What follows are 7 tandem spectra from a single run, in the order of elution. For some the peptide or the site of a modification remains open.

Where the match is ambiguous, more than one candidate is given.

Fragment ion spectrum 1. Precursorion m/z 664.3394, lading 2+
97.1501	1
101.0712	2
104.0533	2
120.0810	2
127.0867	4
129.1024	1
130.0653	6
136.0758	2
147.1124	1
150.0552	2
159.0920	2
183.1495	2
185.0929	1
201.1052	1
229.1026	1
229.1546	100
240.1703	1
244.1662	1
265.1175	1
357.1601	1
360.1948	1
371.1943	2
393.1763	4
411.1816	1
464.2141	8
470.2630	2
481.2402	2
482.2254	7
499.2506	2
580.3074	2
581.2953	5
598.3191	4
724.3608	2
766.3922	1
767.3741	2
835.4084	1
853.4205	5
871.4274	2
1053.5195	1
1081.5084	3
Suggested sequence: QPTTAVWSPMPL
Confidence: 90%
Precursor neutral mass: 1326.664 Da
Order not shown by the fragments: Q1-A5, W7-S8, P11-L12
Peak assignments: y2+ (229.1546); b5-NH3+ (482.2254); b6-NH3+ (581.2953); b8-H2O+ (853.4205); b6+ (598.3191); b10-H2O+ (1081.5084); b6-H2O+ (580.3074); int. PTTAV (470.2630); b8+ (871.4274); b7-NH3+ (767.3741); b5+ (499.2506); int. PTTA (371.1943); Imm-W (159.0920); b5-H2O+ (481.2402); Imm-M (104.0533); a1+ (101.0712); int. PM-CO (201.1052); int. SP (185.0929); int. PM (229.1026); y3+ (360.1948); b7-H2O+ (766.3922)

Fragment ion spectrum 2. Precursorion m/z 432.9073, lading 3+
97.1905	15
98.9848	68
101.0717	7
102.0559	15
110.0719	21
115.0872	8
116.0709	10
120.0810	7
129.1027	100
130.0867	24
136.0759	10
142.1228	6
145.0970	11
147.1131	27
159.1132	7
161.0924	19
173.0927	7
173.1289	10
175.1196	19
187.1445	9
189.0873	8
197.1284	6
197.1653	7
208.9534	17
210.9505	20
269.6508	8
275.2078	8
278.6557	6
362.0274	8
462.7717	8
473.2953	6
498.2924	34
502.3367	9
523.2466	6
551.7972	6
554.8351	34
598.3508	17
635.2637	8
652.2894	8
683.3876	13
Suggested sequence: KLEQEISGLKK + an aluminium ion in place of three protons (+23.958 Da) (site open)
Confidence: 40%
Competing matches: something unlisted (60%)
Precursor neutral mass: 1295.700 Da
Peak assignments: y1-H2O+ (129.1027); y1+ (147.1131); y1-NH3+ (130.0867); Imm-E (102.0559); b5-NH3+ (635.2637); b5+ (652.2894); y2+ (275.2078); Imm-Q (101.0717); b4+ (523.2466)

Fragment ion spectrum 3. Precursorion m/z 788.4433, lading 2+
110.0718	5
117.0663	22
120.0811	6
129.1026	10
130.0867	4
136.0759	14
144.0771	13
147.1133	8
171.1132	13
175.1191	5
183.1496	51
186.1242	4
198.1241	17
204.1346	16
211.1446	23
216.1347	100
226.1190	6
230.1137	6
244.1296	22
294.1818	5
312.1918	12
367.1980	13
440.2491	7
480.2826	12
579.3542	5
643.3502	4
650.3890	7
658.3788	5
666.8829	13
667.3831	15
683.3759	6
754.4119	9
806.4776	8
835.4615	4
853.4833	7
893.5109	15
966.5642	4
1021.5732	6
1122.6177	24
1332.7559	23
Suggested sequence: (cam)-SVPITQSGVAVLYGK
Confidence: 70%
Competing matches: something unlisted (30%)
Precursor neutral mass: 1574.872 Da
Peak assignments: a2+ (216.1347); int. PI-CO (183.1496); y11+ (1122.6177); int. PI (211.1446); y13+ (1332.7559); a1+ (117.0663); b2+ (244.1296); y2+ (204.1346); y13++ isotope (667.3831); y9+ (893.5109); Imm-Y (136.0759); y3+ (367.1980); int. VA (171.1132); y13++ (666.8829); int. PIT (312.1918); y4+ (480.2826); y1-H2O+ (129.1026); y1+ (147.1133); y8+ (806.4776); int. PITQ (440.2491); y6+ (650.3890); b2-H2O+ (226.1190); int. TQ (230.1137); b6+ (683.3759); y10+ (1021.5732); int. PIT-H2O (294.1818); y5+ (579.3542); y2-H2O+ (186.1242); y1-NH3+ (130.0867)

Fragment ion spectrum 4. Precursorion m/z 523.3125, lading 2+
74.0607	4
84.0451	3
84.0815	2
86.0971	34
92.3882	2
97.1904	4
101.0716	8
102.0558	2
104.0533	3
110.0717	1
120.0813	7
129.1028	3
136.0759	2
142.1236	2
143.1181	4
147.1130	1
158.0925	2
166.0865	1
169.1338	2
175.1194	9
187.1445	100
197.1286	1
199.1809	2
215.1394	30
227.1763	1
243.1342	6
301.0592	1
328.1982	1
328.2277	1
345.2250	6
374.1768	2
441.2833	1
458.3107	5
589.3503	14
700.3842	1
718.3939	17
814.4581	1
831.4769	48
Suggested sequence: no reliable match
Precursor neutral mass: 1044.610 Da

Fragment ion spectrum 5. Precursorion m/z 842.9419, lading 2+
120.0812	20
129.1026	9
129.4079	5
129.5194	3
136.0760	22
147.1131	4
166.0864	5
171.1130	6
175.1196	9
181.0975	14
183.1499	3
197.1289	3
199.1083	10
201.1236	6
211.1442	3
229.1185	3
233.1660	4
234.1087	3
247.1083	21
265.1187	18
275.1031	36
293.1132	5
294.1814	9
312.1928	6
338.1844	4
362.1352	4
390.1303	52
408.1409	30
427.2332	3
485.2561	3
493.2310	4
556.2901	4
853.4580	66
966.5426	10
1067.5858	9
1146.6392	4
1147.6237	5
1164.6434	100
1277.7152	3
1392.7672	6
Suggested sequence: EYDLPTLP(ox)ALAFYR
Confidence: 70%
Competing matches: something unlisted (30%)
Precursor neutral mass: 1683.869 Da
Peak assignments: y10+ (1164.6434); y7+ (853.4580); b3-H2O+ (390.1303); b2-H2O+ (275.1031); b3+ (408.1409); Imm-Y (136.0760); Imm-F (120.0812); a2+ (265.1187); int. PT-H2O (181.0975); int. PT (199.1083); y8+ (966.5426); int. LPT-H2O (294.1814); y1+ (175.1196); y9+ (1067.5858); y12+ (1392.7672); int. PT-CO (171.1130); int. LPT (312.1928); int. DL-CO (201.1236); b2+ (293.1132); y10-NH3+ (1147.6237); y4+ (556.2901); y2+ (338.1844); y10-H2O+ (1146.6392); int. DL (229.1185); y11+ (1277.7152); y3+ (485.2561); y7++ (427.2332); int. LP (211.1442); int. LP-CO (183.1499)

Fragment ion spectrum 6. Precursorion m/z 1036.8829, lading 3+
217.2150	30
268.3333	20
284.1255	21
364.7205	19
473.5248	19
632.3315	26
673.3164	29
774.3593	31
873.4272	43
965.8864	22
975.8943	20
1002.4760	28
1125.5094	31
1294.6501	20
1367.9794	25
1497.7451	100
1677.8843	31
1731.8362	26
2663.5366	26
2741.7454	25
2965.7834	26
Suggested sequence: TLNPDIQVILLSATMPADVLEVTGYFMR with an M+1 precursor
Confidence: 50%
Competing matches: TLN(deam)PDIQVILLSATMPADVLEVTGYFMR (5%); something unlisted (45%)
Precursor neutral mass: 3107.627 Da (M+1 peak)
Peak assignments (first sequence): y13+ (1497.7451); y7+ (873.4272); y6+ (774.3593); y5+ (673.3164); y8+ (1002.4760); int. PAD (284.1255)

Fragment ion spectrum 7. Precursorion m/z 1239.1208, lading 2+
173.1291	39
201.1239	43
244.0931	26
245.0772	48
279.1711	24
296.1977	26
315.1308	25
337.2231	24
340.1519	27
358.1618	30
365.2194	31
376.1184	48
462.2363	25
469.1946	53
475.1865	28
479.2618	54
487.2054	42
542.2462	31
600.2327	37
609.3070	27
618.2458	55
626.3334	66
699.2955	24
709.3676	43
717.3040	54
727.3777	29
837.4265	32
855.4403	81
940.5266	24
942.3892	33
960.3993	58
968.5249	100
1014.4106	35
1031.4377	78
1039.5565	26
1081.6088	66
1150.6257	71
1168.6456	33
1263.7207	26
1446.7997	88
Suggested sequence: ELDEMVNEAPGPINFTQLLSLF
Confidence: 90%
Precursor neutral mass: 2476.227 Da
Order not shown by the fragments: E1-D3, V6-E8, P10-S20, L21-F22
Peak assignments: y13+ (1446.7997); b9+ (1031.4377); int. PGPINF (626.3334); b8+ (960.3993); b5+ (618.2458); int. PGPIN (479.2618); b4-H2O+ (469.1946); int. DEM (376.1184); b4+ (487.2054); b5-H2O+ (600.2327); b9-NH3+ (1014.4106); b8-H2O+ (942.3892); int. PGPI (365.2194); b3+ (358.1618); int. DEMV (475.1865); b3-H2O+ (340.1519); int. NEA (315.1308); y2+ (279.1711)

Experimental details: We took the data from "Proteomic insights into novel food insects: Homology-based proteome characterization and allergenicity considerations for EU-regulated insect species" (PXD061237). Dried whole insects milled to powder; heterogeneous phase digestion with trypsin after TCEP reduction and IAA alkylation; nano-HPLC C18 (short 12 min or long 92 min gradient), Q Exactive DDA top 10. Sample details: material: dried whole insect powder. Protease used: trypsin. The mass spectrometer was Q Exactive HF.